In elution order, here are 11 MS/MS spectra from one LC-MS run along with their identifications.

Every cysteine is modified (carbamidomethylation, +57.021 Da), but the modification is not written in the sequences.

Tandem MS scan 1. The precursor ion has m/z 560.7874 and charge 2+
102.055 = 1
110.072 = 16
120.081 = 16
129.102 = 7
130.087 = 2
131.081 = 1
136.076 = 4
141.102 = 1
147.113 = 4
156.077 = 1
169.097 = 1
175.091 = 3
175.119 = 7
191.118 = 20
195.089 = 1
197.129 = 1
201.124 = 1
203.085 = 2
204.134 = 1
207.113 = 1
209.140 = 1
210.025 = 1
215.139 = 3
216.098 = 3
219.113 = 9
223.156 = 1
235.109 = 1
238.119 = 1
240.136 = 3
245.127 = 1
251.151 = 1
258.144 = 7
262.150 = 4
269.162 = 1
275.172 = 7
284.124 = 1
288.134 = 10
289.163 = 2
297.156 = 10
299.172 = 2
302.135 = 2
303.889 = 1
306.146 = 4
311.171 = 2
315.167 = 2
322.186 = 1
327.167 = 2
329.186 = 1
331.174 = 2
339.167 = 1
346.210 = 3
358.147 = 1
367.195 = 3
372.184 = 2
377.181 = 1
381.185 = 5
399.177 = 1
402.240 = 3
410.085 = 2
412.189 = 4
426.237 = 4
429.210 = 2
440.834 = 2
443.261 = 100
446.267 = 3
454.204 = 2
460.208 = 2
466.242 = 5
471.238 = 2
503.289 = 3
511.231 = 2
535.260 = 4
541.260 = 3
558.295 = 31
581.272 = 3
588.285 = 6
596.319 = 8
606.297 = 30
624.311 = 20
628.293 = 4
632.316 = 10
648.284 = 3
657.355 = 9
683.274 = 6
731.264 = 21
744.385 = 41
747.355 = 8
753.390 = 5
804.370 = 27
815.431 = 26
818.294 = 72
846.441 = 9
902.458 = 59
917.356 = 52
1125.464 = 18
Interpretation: AFSASVDPAQK
Certainty: near certain
Mods: none | Explained intensity: 47% | Bond coverage: 9 of 10 | Protein match: Small-subunit processome Utp12 domain-containing protein (PPAR00522_LOCUS497, A0A7S0Y9E1) | Residues: 111-121
Peak labels: 120.081: F immonium, 129.102: y1-H2O+, 130.087: y1-NH3+, 141.102: internal-PA-CO, 147.113: y1+, 169.097: internal-PA, 191.118: a2+, 207.113: internal-FS-CO, 219.113: b2+, 235.109: internal-FS, 258.144: y2-NH3+, 275.172: y2+, 284.124: internal-DPA, 288.134: b3-H2O+, 297.156: internal-PAQ, 302.135: internal-SVD, 306.146: b3+, 329.186: y6++, 346.210: y3+, 377.181: b4+, 426.237: y4-NH3+, 443.261: y4+, 541.260: y5-NH3+, 558.295: y5+, 657.355: y6+, 744.385: y7+, 815.431: y8+, 902.458: y9+

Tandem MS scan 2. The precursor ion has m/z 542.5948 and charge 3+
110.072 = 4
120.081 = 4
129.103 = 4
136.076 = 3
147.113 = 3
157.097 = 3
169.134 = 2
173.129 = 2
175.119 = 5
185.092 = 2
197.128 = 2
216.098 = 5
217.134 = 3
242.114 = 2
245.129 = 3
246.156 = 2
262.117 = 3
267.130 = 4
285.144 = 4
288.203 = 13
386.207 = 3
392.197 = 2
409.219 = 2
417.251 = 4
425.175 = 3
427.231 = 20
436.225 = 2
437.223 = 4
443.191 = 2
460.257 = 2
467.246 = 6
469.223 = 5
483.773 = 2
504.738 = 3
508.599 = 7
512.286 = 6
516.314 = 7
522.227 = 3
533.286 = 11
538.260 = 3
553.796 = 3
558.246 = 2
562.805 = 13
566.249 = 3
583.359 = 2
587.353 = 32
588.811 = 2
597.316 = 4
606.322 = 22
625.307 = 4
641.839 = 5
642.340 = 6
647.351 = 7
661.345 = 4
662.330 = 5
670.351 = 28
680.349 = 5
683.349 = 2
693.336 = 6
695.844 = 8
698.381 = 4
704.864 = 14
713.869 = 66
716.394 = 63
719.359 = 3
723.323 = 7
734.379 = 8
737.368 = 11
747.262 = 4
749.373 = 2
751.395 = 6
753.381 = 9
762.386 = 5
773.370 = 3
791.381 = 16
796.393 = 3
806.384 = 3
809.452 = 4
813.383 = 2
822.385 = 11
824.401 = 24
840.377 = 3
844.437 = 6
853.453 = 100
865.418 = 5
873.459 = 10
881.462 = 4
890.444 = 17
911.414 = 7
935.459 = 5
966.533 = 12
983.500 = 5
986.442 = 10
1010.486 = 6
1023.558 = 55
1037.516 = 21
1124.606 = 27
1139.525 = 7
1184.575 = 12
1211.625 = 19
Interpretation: TNEPFFVEEEKEK
Certainty: very likely
Mods: none | Explained intensity: 11% | Bond coverage: 8 of 12 | Protein match: Small-subunit processome Utp12 domain-containing protein (PPAR00522_LOCUS7549, A0A7S0USY5) | Residues: 174-186
Peak labels: 120.081: F immonium, 129.103: y1-H2O+, 147.113: y1+, 216.098: b2+, 533.286: y4+, 662.330: y5+, 773.370: y6-H2O+, 791.381: y6+, 813.383: precursor++, 890.444: y7+, 1037.516: y8+, 1184.575: y9+

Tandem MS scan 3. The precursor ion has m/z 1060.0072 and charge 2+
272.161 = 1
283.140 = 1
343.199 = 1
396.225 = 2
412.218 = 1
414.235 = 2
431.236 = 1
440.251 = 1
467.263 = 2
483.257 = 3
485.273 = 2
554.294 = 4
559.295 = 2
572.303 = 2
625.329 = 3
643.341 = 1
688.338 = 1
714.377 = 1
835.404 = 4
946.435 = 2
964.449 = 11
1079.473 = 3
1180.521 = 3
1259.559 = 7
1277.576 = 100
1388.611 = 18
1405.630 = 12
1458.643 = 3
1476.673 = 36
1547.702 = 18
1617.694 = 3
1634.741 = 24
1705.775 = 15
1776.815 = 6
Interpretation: SALAAASAAQPTDEFEQAANR
Certainty: near certain
Mods: none | Explained intensity: 96% | Bond coverage: 15 of 20 | Protein match: Mitochondrial ATP synthase subunit delta (PPAR00522_LOCUS737, E6PBK6) | Residues: 162-182
Peak labels: 272.161: b3+, 343.199: b4+, 396.225: b5-H2O+, 414.235: b5+, 431.236: y4+, 467.263: b6-H2O+, 485.273: b6+, 554.294: b7-H2O+, 559.295: y5+, 572.303: b7+, 625.329: b8-H2O+, 643.341: b8+, 688.338: y6+, 714.377: b9+, 835.404: y7+, 946.435: y8-H2O+, 964.449: y8+, 1079.473: y9+, 1180.521: y10+, 1259.559: y11-H2O+, 1277.576: y11+, 1388.611: y12-NH3+, 1405.630: y12+, 1476.673: y13+, 1547.702: y14+, 1634.741: y15+, 1705.775: y16+, 1776.815: y17+

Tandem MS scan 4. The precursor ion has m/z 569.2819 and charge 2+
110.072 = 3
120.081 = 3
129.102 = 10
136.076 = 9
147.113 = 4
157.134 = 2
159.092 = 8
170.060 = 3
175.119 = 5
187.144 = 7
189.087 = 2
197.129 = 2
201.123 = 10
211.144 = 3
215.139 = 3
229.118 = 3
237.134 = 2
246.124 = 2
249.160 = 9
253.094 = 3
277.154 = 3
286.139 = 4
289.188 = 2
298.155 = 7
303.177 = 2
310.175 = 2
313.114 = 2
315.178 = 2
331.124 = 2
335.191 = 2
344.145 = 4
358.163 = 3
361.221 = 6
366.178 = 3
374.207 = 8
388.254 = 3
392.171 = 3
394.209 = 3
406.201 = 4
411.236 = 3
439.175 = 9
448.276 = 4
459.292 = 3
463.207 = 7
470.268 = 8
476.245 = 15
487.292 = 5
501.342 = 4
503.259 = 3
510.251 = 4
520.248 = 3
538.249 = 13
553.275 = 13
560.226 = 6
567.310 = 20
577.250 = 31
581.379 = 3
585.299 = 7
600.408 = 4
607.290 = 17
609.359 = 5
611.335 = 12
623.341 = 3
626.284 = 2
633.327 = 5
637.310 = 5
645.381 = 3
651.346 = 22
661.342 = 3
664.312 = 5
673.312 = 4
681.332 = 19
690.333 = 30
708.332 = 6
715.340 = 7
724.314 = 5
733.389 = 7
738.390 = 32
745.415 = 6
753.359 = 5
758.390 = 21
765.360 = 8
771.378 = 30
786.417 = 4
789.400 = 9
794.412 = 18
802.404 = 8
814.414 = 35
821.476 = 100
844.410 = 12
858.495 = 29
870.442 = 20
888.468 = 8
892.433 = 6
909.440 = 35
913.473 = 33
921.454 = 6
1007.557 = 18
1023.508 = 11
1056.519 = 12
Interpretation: DIDLQFSGSR
Certainty: very likely
Mods: none | Explained intensity: 13% | Bond coverage: 6 of 9 | Protein match: Uncharacterized protein (PPAR00522_LOCUS18841, A0A7S0VHJ8) | Residues: 223-232
Peak labels: 120.081: F immonium, 175.119: y1+, 201.123: a2+, 229.118: b2+, 344.145: b3+, 406.201: y4+, 503.259: y9-NH3++, 553.275: y5+, 664.312: y6-NH3+, 681.332: y6+, 715.340: b6-NH3+, 794.412: y7+, 909.440: y8+

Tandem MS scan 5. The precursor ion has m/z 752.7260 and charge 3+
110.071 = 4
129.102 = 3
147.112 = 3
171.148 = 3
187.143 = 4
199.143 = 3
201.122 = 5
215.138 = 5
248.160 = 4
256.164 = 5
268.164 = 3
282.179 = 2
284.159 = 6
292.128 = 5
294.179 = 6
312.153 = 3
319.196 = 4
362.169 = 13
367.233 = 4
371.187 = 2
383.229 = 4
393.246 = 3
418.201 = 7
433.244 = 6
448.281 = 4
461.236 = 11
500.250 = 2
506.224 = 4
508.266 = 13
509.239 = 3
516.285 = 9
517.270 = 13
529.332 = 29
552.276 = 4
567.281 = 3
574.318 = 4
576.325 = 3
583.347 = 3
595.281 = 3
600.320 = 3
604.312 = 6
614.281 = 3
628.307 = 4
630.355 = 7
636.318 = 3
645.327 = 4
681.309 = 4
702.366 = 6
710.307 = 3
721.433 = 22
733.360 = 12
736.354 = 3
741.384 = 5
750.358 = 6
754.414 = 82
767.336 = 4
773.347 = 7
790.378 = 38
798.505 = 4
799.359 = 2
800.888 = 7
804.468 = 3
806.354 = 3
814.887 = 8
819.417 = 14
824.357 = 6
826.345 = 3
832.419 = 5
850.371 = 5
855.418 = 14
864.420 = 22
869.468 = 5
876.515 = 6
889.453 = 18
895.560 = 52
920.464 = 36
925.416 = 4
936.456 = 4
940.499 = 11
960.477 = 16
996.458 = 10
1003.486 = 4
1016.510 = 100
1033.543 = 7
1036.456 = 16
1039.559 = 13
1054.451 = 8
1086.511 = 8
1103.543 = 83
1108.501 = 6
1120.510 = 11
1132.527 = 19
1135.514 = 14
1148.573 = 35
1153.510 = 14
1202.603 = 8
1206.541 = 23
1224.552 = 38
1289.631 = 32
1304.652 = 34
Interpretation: EVTAGHDGTWVAHPGLVPIATK
Certainty: near certain
Mods: none | Explained intensity: 28% | Bond coverage: 13 of 21 | Protein match: malate synthase (PPAR00522_LOCUS13351, A0A7S0V1W2) | Residues: 377-398
Peak labels: 110.071: H immonium, 129.102: y1-H2O+, 147.112: y1+, 201.122: a2+, 248.160: y2+, 256.164: y5-H2O++, 268.164: internal-PGL, 282.179: internal-PIA, 312.153: b3-H2O+, 319.196: y3+, 367.233: internal-PGLV, 383.229: internal-PIAT, 448.281: y9++, 529.332: y5+, 567.281: a6+, 595.281: b6+, 681.309: b13++, 710.307: b7+, 767.336: b8+, 798.505: y8+, 814.887: b16++, 850.371: b9-H2O+, 855.418: b17-H2O++, 864.420: b17++, 895.560: y9+, 960.477: b19-H2O++, 1036.456: b10-H2O+, 1054.451: b10+, 1135.514: b11-H2O+, 1153.510: b11+, 1206.541: b12-H2O+, 1224.552: b12+

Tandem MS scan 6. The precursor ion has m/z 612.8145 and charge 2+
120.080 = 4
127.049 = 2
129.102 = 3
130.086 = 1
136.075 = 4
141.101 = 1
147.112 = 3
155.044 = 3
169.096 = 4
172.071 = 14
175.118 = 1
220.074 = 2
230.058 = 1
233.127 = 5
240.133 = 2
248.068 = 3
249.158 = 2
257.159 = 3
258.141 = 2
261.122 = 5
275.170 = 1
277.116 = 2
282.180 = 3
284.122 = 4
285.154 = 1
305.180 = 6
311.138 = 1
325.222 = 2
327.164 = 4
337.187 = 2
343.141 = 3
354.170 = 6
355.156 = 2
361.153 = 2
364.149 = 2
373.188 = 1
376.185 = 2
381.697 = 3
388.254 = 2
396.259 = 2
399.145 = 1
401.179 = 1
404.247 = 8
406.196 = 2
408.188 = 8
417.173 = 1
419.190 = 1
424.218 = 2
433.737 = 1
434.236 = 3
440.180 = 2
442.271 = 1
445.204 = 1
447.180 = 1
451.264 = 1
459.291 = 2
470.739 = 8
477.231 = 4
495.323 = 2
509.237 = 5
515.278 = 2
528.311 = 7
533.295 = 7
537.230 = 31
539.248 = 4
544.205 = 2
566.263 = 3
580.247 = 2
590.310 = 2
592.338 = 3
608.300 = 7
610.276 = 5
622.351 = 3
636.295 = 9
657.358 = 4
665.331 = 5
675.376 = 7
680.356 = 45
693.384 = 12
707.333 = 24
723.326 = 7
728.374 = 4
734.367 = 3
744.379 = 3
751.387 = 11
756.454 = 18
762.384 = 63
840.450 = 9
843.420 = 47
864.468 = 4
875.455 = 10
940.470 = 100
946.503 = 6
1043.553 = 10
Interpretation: GNLPYFEVSAK
Certainty: near certain
Mods: none | Explained intensity: 49% | Bond coverage: 8 of 10 | Protein match: Uncharacterized protein (PPAR00522_LOCUS17207, A0A7S0VBD7) | Residues: 149-159
Peak labels: 120.080: F immonium, 129.102: y1-H2O+, 130.086: y1-NH3+, 136.075: Y immonium, 147.112: y1+, 155.044: b2-NH3+, 172.071: b2+, 257.159: a3+, 258.141: y5-H2O++, 285.154: b3+, 305.180: y3+, 376.185: internal-FEV, 404.247: y4+, 408.188: internal-PYF, 440.180: internal-YFE, 470.739: y8++, 515.278: y5-H2O+, 533.295: y5+, 537.230: internal-PYFE, 539.248: internal-YFEV, 636.295: internal-PYFEV, 680.356: y6+, 723.326: internal-PYFEVS, 843.420: y7+, 940.470: y8+

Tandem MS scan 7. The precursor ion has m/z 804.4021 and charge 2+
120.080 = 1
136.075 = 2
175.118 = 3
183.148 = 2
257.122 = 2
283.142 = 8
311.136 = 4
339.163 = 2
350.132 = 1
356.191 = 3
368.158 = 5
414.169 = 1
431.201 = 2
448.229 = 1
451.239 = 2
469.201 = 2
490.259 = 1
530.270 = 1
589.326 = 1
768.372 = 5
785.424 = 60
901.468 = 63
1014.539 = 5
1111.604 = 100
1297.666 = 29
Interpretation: FYGEPIPSQVLSDR
Certainty: near certain
Mods: none | Explained intensity: 72% | Bond coverage: 7 of 13 | Protein match: Proteasome subunit alpha type-3 (PPAR00522_LOCUS13805, A0A7S0YIX0) | Residues: 102-115
Peak labels: 120.080: F immonium, 136.075: Y immonium, 175.118: y1+, 283.142: a2+, 311.136: b2+, 350.132: internal-YGE, 368.158: b3+, 451.239: y8++, 490.259: y4+, 589.326: y5+, 901.468: y8+, 1111.604: y10+, 1297.666: y12+

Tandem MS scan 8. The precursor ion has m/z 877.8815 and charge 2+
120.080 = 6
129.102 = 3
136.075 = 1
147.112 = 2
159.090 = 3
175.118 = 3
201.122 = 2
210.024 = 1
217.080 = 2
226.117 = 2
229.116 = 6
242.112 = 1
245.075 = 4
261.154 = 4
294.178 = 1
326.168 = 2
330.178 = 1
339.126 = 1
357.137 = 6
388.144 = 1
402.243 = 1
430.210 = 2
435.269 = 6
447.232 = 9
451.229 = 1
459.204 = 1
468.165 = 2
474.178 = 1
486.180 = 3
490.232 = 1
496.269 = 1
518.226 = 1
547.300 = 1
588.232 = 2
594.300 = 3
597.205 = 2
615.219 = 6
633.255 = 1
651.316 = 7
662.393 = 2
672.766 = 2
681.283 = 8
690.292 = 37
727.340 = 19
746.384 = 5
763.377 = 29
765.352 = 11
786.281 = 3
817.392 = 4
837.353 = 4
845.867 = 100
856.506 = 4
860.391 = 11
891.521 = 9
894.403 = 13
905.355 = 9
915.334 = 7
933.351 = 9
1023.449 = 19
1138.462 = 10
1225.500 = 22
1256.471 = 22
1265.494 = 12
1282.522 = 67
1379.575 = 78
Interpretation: LDFPGSDEENGFWNK
Certainty: near certain
Mods: none | Explained intensity: 54% | Bond coverage: 12 of 14 | Protein match: Thioredoxin reductase (PPAR00522_LOCUS14287, A0A7S0V3V0) | Residues: 125-139
Peak labels: 120.080: F immonium, 129.102: y1-H2O+, 147.112: y1+, 159.090: W immonium, 201.122: a2+, 217.080: internal-DE-CO, 229.116: b2+, 242.112: internal-PGS, 245.075: internal-DE, 261.154: y2+, 357.137: internal-PGSD, 430.210: y3-NH3+, 447.232: y3+, 486.180: internal-PGSDE, 594.300: y4+, 615.219: internal-PGSDEE, 633.255: y11-NH3++, 651.316: y5+, 681.283: y12-H2O++, 690.292: y12++, 894.403: y7+, 1023.449: y8+, 1138.462: y9+, 1225.500: y10+, 1265.494: y11-NH3+, 1282.522: y11+, 1379.575: y12+

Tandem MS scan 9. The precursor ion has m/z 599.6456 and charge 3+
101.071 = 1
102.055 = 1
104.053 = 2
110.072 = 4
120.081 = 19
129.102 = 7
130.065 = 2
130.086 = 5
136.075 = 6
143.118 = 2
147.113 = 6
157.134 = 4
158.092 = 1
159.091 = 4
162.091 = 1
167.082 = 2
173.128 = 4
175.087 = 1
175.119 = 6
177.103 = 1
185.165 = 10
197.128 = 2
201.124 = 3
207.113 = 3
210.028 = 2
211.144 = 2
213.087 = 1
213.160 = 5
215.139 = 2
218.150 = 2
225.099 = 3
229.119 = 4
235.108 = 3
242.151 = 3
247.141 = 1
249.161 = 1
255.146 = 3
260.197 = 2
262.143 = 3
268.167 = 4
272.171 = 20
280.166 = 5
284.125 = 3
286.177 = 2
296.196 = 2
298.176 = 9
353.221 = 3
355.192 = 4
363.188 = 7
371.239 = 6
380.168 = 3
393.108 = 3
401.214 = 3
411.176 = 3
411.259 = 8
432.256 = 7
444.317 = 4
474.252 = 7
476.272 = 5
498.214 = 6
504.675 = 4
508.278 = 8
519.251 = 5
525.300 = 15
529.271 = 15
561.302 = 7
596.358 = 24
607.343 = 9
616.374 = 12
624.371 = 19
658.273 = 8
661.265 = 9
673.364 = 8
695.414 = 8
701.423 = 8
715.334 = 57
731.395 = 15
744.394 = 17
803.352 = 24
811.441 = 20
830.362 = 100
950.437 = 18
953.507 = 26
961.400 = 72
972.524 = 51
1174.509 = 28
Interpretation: LVPSLLNVMDDAQEPR
Certainty: near certain
Mods: none | Explained intensity: 46% | Bond coverage: 9 of 15 | Protein match: TOG domain-containing protein (PPAR00522_LOCUS16125, A0A7S0VCH6) | Residues: 459-474
Peak labels: 101.071: Q immonium, 102.055: E immonium, 104.053: M immonium, 158.092: y1-NH3+, 175.119: y1+, 185.165: a2+, 213.160: b2+, 255.146: y2-NH3+, 272.171: y2+, 280.166: internal-PSL-H2O, 298.176: internal-PSL, 401.214: y3+, 411.259: internal-PSLL, 525.300: internal-PSLLN, 529.271: y4+, 624.371: internal-PSLLNV, 715.334: y6+, 830.362: y7+, 961.400: y8+, 1174.509: y10+
Apparently also in the isolation window: RTLPQVEEIDAILSGR, 3+, precursor 599.66. Ions: 371.239: b3+, 432.256: y4+, 616.374: y6+, 695.414: b6+, 953.507: b8+

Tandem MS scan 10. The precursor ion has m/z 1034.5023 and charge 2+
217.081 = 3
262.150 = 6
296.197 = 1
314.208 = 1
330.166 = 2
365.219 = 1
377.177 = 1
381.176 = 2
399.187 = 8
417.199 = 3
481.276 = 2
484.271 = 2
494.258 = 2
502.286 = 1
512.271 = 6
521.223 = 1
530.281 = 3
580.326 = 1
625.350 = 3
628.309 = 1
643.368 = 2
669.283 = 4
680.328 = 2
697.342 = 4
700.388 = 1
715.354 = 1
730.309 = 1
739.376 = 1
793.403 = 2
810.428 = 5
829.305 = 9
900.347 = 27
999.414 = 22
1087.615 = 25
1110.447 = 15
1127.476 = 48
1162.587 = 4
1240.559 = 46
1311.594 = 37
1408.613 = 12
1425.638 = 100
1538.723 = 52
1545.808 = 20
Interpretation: SELSLINAIQVACYEDSR
Certainty: near certain
Mods: only the fixed ones | Explained intensity: 85% | Bond coverage: 14 of 17
Peak labels: 217.081: b2+, 262.150: y2+, 296.197: internal-LSL-H2O, 314.208: internal-LSL, 330.166: b3+, 377.177: y3+, 399.187: b4-H2O+, 417.199: b4+, 502.286: a5+, 512.271: b5-H2O+, 530.281: b5+, 625.350: b6-H2O+, 643.368: b6+, 669.283: y5+, 810.428: b8-H2O+, 829.305: y6+, 900.347: y7+, 999.414: y8+, 1110.447: y9-NH3+, 1127.476: y9+, 1240.559: y10+, 1311.594: y11+, 1408.613: y12-NH3+, 1425.638: y12+, 1538.723: y13+

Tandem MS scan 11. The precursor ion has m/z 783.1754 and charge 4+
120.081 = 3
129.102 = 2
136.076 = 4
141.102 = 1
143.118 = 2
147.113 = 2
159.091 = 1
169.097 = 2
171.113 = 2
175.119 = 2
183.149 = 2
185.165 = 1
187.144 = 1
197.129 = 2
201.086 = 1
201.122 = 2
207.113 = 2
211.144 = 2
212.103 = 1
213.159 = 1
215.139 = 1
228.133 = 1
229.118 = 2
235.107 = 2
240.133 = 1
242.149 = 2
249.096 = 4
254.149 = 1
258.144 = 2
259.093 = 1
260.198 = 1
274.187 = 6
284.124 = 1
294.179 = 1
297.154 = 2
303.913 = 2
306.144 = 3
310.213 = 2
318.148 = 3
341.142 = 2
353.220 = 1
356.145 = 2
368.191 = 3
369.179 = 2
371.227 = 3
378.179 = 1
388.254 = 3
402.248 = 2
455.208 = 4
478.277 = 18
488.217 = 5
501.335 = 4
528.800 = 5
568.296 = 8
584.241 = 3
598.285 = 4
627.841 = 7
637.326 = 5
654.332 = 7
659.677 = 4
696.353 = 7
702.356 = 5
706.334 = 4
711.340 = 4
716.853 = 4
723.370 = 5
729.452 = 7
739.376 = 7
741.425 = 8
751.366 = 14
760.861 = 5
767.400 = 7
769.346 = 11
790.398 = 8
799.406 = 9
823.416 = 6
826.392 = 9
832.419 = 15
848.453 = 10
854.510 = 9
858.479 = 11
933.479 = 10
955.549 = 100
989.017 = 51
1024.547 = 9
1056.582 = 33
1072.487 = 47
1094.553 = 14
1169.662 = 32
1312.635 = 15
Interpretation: GIM[Oxidation]TSYVEKPTPAQAASLVLTPEEVLQLK
Certainty: very likely
Mods: oxidation on M3 | Explained intensity: 43% | Bond coverage: 12 of 28 | Protein match: glucose-1-phosphate adenylyltransferase (PPAR00522_LOCUS6179, A0A6U0V060) | Residues: 268-296
Peak labels: 129.102: y1-H2O+, 136.076: Y immonium, 143.118: a2+, 147.113: y1+, 171.113: b2+, 254.149: b3-CH4SO+, 260.198: y2+, 297.154: internal-PAQ, 318.148: b3+, 356.145: internal-PEE, 368.191: internal-PAQA, 371.227: y3-NH3+, 388.254: y3+, 478.277: y8++, 488.217: b5-H2O+, 501.335: y4+, 528.800: y9++, 568.296: internal-PEEVL, 696.353: b13++, 729.452: y6+, 751.366: b14-H2O++, 858.479: y7+, 955.549: y8+, 1056.582: y9+, 1169.662: y10+

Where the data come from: The sample was sourced from Polytomella sp. SAG 198.80. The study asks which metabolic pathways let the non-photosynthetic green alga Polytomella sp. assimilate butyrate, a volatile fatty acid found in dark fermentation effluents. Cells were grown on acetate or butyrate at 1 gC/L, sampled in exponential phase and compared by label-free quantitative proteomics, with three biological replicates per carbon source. Recorded for this sample: strain: SAG 198.80; material: cells; medium: HAP medium with acetate (1 gC/L); time: exponential growth phase. The peptides come from proteins digested with trypsin. Run on Q Exactive HF.